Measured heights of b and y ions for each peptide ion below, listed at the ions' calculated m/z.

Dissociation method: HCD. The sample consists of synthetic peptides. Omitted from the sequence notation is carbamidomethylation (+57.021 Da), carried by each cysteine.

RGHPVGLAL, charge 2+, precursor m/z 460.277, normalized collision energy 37
788.453: 408 b8+
717.415: 1224 b7+
604.331: 6431 b6+
547.310: 919 b5+
448.242: 408 b4+
394.730: 204 b8++
359.211: 816 b7++
351.189: 10000 b3+
302.669: 8979 b6++
274.159: 1531 b5++
224.624: 816 b4++
214.130: 306 b2+
203.139: 1837 y2+
132.102: 2041 y1+

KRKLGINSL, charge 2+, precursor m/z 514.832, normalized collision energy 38
900.562: 1000 y8+
897.563: 900 b8+
810.531: 8398 b7+
744.461: 800 y7+
696.488: 10000 b6+
583.404: 5801 b5+
526.382: 2800 b4+
449.285: 8198 b8++
413.298: 2100 b3+
405.769: 8599 b7++
348.748: 4700 b6++
333.177: 1500 y3+
292.206: 500 b5++
285.203: 1801 b2+
263.695: 200 b4++
219.134: 10000 y2+
132.102: 4600 y1+

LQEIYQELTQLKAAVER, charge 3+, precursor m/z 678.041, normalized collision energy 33
1548.838: 500 y13+
1385.775: 1100 y12+
1257.716: 2600 y11+
1128.674: 2700 y10+
1015.589: 5000 y9+
960.015: 600 y16++
914.542: 2800 y8+
895.986: 7798 y15++
831.465: 4099 y14++
786.483: 2600 y7+
774.923: 10000 y13++
693.391: 3701 y12++
673.399: 4099 y6+
647.340: 500 b5+
629.362: 3101 y11++
564.840: 1801 y10++
545.304: 4299 y5+
508.298: 1400 y9++
484.277: 800 b4+
474.267: 1801 y4+
457.775: 200 y8++
403.230: 1100 y3+
371.193: 6602 b3+
337.203: 200 y6++
304.162: 1600 y2+
242.150: 8799 b2+
175.119: 2100 y1+

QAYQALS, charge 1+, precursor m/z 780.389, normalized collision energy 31
675.346: 4021 b6+
581.293: 928 y5+
562.262: 5981 b5+
491.225: 3401 b4+
418.230: 1959 y4+
363.166: 10000 b3+
200.103: 2886 b2+

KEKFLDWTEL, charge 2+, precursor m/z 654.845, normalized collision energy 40
1048.546: 666 b8+
947.499: 1111 b7+
761.419: 3554 b6+
646.392: 2444 b5+
533.308: 1999 b4+
524.777: 444 b8++
474.253: 222 b7++
386.240: 3554 b3+
381.213: 444 b6++
362.192: 666 y3+
258.145: 3554 b2+
132.102: 10000 y1+

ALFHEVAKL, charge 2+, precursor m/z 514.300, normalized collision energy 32
956.556: 200 y8+
896.499: 600 b8+
843.472: 5000 y7+
768.404: 9702 b7+
697.367: 10000 b6+
696.404: 5801 y6+
598.298: 8901 b5+
559.345: 3799 y5+
478.782: 2000 y8++
469.256: 3301 b4+
448.753: 800 b8++
430.302: 1801 y4+
422.240: 8301 y7++
348.706: 4800 y6++
332.197: 400 b3+
331.234: 1700 y3+
260.197: 4500 y2+
185.128: 4199 b2+
132.102: 2900 y1+

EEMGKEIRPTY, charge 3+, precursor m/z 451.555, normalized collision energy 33
963.526: 2000 y8+
906.504: 500 y7+
778.409: 10000 y6+
649.367: 7598 y5+
612.308: 400 y10++
547.787: 3601 y9++
536.283: 5298 y4+
535.769: 200 b9++
482.267: 5298 y8++
453.756: 1899 y7++
380.182: 2100 y3+
283.129: 1200 y2+
259.092: 1000 b2+
182.081: 9302 y1+

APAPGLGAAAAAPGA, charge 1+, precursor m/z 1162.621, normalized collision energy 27
1091.584: 200 y14+
1073.574: 300 b14+
1016.552: 200 b13+
994.532: 400 y13+
923.495: 2500 y12+
919.500: 10000 b12+
848.462: 4399 b11+
777.425: 2800 b10+
706.388: 2200 b9+
656.336: 200 y9+
635.351: 1801 b8+
564.314: 900 b7+
507.293: 600 b6+
394.208: 100 b5+
315.166: 200 y4+
244.129: 600 y3+

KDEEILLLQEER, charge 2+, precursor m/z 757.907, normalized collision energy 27
1386.711: 4800 y11+
1340.694: 400 b11+
1271.684: 3000 y10+
1211.652: 800 b10+
1142.642: 2100 y9+
1082.609: 500 b9+
1013.599: 3899 y8+
954.551: 1700 b8+
900.515: 10000 y7+
841.467: 3201 b7+
787.431: 8501 y6+
728.383: 4199 b6+
674.347: 7300 y5+
615.298: 4500 b5+
561.263: 4399 y4+
502.214: 2000 b4+
433.204: 1600 y3+
373.172: 1300 b3+
304.162: 2700 y2+
244.129: 2400 b2+
175.119: 1500 y1+

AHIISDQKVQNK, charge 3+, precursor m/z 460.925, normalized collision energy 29
946.495: 1578 y8+
765.389: 526 b7+
744.436: 211 y6+
655.365: 526 y11++
637.330: 1790 b6+
616.378: 842 y5+
586.835: 1790 y10++
530.293: 1578 y9++
522.303: 526 b5+
488.283: 2842 y4+
473.751: 1158 y8++
435.271: 1263 b4+
430.235: 632 y7++
389.214: 1053 y3+
372.722: 1473 y6++
322.187: 4736 b3+
308.692: 526 y5++
261.156: 1368 y2+
209.103: 10000 b2+
147.113: 842 y1+

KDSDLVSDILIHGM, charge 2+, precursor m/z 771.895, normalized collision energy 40
1199.652: 300 b11+
1097.602: 200 y10+
1086.568: 1300 b10+
984.518: 300 y9+
973.484: 1700 b9+
885.450: 300 y8+
860.400: 2400 b8+
798.418: 100 y7+
745.373: 300 b7+
683.391: 200 y6+
658.341: 1300 b6+
570.307: 500 y5+
559.272: 1400 b5+
457.223: 1200 y4+
446.188: 1600 b4+
344.139: 10000 y3+
331.161: 700 b3+
244.129: 1899 b2+
207.080: 300 y2+
150.058: 300 y1+

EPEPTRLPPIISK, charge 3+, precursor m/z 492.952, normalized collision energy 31
767.503: 200 y7+
654.419: 4199 y6+
625.877: 1600 y11++
561.356: 10000 y10++
557.366: 5698 y5+
512.829: 800 y9++
462.305: 400 y8++
460.313: 700 y4+
347.229: 2300 y3+
327.713: 2600 y6++
279.186: 200 y5++
234.145: 3101 y2+
227.103: 400 b2+
147.113: 1100 y1+

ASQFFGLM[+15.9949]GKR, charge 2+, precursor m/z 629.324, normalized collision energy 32
1099.572: 700 y9+
971.513: 6899 y8+
824.445: 10000 y7+
751.377: 200 b7+
677.376: 9102 y6+
638.293: 100 b6+
620.355: 2100 y5+
593.805: 2000 y10++
581.272: 300 b5+
550.289: 1300 y9++
542.268: 1600 b10++
507.271: 1500 y4+
486.260: 1801 y8++
434.203: 2000 b4+
412.726: 900 y7++
360.235: 1500 y3+
339.192: 500 y6++
303.214: 300 y2+
287.135: 3799 b3+
175.119: 3301 y1+
159.076: 1200 b2+